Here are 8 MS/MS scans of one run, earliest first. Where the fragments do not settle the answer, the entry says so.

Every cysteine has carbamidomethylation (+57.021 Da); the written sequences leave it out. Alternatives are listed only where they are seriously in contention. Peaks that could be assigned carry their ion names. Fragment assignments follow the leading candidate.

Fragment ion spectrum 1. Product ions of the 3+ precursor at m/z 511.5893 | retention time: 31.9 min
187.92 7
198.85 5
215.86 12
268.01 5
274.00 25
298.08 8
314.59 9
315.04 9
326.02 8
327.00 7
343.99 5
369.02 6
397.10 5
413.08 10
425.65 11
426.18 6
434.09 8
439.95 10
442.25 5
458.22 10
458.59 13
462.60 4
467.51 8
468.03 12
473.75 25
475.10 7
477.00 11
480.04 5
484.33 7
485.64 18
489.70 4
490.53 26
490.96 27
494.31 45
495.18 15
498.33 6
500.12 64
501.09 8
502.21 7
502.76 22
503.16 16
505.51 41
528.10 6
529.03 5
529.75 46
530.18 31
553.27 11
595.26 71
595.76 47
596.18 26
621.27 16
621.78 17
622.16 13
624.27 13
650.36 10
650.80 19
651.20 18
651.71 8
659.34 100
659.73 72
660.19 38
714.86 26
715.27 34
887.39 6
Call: unassigned

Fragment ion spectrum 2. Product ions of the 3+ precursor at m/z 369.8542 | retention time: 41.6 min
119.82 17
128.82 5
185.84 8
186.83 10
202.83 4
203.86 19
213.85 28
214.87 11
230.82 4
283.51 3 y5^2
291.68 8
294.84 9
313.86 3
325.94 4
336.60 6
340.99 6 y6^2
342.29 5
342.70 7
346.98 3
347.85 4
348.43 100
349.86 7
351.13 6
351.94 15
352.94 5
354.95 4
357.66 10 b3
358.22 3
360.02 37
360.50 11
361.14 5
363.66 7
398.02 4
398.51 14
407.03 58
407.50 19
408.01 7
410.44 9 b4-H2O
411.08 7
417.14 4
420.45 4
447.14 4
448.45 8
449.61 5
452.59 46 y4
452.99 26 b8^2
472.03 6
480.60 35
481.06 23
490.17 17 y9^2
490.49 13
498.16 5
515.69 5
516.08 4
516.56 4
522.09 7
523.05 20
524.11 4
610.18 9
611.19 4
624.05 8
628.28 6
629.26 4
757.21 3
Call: EARADLTM[+15.9949]GK (40%) / another sequence or form (60%)

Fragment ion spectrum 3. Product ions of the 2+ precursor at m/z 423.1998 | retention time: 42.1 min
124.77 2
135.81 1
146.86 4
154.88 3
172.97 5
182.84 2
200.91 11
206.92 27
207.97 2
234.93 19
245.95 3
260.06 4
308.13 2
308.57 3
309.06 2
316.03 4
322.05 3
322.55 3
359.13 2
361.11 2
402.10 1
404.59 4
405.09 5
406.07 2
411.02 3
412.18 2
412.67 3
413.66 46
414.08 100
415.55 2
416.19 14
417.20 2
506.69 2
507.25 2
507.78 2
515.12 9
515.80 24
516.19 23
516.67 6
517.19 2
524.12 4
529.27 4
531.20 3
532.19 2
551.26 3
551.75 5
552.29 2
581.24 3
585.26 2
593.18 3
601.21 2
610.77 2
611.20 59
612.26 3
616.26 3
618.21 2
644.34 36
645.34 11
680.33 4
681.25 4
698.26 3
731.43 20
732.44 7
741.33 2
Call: not identified

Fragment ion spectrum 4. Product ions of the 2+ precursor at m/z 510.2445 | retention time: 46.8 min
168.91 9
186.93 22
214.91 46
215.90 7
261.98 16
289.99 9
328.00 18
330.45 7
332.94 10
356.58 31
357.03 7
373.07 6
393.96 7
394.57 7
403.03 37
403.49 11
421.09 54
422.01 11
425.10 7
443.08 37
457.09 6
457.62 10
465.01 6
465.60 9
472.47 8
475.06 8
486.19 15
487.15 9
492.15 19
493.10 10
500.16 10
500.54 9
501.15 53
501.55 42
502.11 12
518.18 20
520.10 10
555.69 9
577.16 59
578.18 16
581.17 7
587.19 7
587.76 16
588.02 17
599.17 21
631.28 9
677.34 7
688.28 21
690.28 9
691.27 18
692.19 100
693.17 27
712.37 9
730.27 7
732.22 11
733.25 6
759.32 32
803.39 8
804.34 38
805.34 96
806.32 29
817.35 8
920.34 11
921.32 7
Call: unknown

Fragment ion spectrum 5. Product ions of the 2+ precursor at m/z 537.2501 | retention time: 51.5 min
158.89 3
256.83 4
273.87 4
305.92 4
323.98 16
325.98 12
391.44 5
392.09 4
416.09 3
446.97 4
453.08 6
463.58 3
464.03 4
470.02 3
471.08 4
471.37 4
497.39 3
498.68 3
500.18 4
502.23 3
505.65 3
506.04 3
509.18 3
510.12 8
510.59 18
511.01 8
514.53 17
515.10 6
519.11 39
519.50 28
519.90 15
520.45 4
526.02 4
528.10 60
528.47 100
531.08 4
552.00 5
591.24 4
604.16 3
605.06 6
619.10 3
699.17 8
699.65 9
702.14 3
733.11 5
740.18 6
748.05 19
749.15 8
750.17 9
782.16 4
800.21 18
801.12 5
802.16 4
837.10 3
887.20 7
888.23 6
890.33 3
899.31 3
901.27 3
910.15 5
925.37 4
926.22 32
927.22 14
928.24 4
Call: unassigned

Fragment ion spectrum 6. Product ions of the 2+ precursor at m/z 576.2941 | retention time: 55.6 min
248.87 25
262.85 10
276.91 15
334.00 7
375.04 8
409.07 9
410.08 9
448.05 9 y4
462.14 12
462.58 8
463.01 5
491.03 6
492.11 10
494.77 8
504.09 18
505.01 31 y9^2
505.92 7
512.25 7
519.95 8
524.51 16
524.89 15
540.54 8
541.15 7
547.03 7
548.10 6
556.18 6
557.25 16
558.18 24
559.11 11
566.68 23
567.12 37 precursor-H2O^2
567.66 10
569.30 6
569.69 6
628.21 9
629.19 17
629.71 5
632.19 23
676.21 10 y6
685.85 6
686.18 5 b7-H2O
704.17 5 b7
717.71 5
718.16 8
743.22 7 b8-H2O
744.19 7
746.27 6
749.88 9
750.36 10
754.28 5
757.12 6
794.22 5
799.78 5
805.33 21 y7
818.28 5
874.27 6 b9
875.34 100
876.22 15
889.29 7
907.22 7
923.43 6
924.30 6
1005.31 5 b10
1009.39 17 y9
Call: AAGFEEVGLMK (80%) / another sequence or form (20%)

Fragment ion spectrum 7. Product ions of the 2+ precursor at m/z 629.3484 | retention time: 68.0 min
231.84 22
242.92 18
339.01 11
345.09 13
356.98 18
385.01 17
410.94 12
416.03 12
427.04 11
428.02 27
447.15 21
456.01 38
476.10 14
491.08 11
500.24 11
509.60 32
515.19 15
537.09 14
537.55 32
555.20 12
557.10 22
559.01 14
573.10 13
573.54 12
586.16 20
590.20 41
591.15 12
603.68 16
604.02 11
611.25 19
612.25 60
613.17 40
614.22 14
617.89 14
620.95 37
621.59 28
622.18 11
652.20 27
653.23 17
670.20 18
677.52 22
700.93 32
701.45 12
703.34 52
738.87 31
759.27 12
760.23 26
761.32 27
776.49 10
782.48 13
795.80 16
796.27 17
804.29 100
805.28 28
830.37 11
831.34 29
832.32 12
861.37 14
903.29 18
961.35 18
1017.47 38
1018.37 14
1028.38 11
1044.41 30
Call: none found

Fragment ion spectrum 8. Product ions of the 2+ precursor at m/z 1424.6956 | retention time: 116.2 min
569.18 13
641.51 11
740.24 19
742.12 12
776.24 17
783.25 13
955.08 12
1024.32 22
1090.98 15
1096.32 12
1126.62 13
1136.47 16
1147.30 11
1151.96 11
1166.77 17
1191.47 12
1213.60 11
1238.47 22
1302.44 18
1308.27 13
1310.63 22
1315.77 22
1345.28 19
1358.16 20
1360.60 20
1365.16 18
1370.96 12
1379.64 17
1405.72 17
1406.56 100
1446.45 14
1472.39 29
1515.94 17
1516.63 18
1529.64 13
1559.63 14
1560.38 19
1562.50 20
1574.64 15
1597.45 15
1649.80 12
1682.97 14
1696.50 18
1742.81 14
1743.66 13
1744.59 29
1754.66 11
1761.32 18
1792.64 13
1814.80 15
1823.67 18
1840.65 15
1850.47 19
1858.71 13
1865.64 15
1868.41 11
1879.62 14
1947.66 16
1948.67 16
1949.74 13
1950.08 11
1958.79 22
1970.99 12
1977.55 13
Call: none found

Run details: Derived from Rhizobium cf. leguminosarum. Experimental condition: material: whole cell lysate; treatment: sulfoquinovose. Protein cleavage by trypsin. These are CID spectra acquired on LTQ Orbitrap Elite. MS2 resolution: low (0.5 m/z tolerance).